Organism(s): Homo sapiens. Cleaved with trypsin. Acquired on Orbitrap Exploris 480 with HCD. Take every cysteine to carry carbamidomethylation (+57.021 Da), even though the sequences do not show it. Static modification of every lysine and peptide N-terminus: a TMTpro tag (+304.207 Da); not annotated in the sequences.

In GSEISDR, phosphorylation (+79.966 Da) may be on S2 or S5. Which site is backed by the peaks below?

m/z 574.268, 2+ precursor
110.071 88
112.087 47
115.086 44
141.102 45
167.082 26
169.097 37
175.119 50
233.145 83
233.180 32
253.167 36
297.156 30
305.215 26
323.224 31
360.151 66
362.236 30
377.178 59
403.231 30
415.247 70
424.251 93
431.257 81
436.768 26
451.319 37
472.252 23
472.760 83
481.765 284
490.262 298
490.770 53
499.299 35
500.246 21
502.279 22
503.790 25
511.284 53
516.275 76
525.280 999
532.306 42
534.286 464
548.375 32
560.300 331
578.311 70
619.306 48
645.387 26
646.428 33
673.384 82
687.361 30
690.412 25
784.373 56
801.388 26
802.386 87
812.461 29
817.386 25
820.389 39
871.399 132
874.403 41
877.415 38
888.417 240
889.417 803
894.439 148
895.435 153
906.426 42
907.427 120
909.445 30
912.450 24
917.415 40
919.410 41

It is S2, and not S5, that fits y3 at 377.178, y4 at 490.262 and y5 at 619.306. With the modification at S2, the peptide reads GS[Phospho]EISDR.

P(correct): 99%
Labelled peaks:
  112.087 imm R-NH3
  175.119 y1
  305.215 whole tag
  360.151 y3-NH3
  362.236 b1
  377.178 y3
  431.257 b2-H3PO4
  472.252 y4-H2O
  490.262 y4
  525.280 p-H3PO4++
  560.300 b3-H3PO4
  619.306 y5
  673.384 b4-H3PO4